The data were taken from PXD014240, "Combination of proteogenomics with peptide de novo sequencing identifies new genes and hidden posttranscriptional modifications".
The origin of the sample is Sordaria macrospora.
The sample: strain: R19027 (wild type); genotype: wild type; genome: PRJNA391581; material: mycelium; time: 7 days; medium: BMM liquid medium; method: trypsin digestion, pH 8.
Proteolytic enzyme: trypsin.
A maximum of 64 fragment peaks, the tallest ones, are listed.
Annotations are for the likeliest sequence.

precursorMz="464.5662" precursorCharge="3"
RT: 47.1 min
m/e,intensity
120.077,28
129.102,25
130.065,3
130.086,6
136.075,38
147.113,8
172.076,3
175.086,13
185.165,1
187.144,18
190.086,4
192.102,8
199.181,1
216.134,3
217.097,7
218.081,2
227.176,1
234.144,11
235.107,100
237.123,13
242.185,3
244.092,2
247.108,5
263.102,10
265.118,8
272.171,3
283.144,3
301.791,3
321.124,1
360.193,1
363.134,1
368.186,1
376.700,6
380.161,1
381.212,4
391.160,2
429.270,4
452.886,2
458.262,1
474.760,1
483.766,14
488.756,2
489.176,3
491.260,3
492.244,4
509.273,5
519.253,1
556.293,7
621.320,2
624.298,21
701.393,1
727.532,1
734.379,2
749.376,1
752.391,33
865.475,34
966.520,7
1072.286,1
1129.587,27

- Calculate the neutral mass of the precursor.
  1390.677 Da, found by subtracting 1.00728 from the m/z and multiplying the difference by 3.

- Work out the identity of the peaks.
  129.102 -> y1-H2O; 130.086 -> y1-NH3; 136.075 -> immonium Y; 147.113 -> y1; 216.134 -> y2-H2O; 234.144 -> y2; 235.107 -> a2; 237.123 -> internal YT-CO; 242.185 -> internal LK; 244.092 -> internal DQ; 247.108 -> internal YT-H2O; 263.102 -> b2; 265.118 -> internal YT; 368.186 -> y6-NH3^2+; 376.700 -> y6^2+; 381.212 -> y3; 391.160 -> internal DQF; 458.262 -> internal TLKD; 474.760 -> y8-H2O^2+; 483.766 -> y8^2+; 491.260 -> y4-H2O; 492.244 -> y4-NH3; 509.273 -> y4; 519.253 -> internal KDQF; 556.293 -> y9-H2O^2+; 624.298 -> y5; 734.379 -> y6-H2O; 752.391 -> y6; 865.475 -> y7; 966.520 -> y8; 1129.587 -> y9

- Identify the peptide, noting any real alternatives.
  DFYTLKDQFSK
Certainty: 0.99

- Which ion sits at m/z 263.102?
  m/z 263.102 represents b2, namely the first 2 residues (DF), charge 1+.

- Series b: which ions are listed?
  b2.

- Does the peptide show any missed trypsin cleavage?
  1 left uncut: after K6.